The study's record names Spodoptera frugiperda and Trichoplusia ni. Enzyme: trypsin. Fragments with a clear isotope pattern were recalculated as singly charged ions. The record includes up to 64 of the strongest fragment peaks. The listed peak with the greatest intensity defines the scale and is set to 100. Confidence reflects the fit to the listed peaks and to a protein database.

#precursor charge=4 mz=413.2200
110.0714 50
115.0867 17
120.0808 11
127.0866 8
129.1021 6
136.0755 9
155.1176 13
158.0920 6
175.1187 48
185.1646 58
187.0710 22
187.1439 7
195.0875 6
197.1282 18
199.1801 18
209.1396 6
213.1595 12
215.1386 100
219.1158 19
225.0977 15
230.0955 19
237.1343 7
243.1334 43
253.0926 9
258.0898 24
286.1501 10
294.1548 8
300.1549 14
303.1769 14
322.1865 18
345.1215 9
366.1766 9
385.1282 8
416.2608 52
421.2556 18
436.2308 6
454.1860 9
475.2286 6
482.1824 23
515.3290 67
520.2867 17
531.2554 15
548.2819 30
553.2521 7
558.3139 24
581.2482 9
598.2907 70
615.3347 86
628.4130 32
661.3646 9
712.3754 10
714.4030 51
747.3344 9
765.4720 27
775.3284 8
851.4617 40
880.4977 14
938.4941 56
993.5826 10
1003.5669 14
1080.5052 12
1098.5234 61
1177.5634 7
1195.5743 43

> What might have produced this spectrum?
1) LEIVPC(cam)SHVGHVFR	99%

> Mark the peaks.
175.1187 = y1, 322.1865 = y2, 421.2556 = y3, 558.3139 = y4, 615.3347 = y5, 714.4030 = y6, 851.4617 = y7, 938.4941 = y8, 1098.5234 = y9, 1195.5743 = y10, 598.2907 = y10(2+), 243.1334 = b2, 712.3754 = b6, 158.0920 = y1-NH3, 1080.5052 = y9-H2O, 1177.5634 = y10-H2O, 215.1386 = a2, 185.1646 = internal-IV-CO, 195.0875 = internal-GH, 197.1282 = internal-VP, 209.1396 = internal-HV-CO, 213.1595 = internal-IV, 225.0977 = internal-SH, 230.0955 = internal-PC(cam)-CO, 237.1343 = internal-HV, 258.0898 = internal-PC(cam), 294.1548 = internal-HVG, 345.1215 = internal-PC(cam)S, 385.1282 = internal-C(cam)SH, 482.1824 = internal-PC(cam)SH, 581.2482 = internal-PC(cam)SHV, 110.0714 = H immonium, 120.0808 = F immonium

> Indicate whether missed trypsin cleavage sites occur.
Zero missed sites.

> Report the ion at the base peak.
m/z 215.1386 represents a2, namely the first 2 residues (LE), charge 1+, minus CO.

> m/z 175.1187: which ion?
The peak at m/z 175.1187 comes from y1, that is, the last residue (R), charge 1+.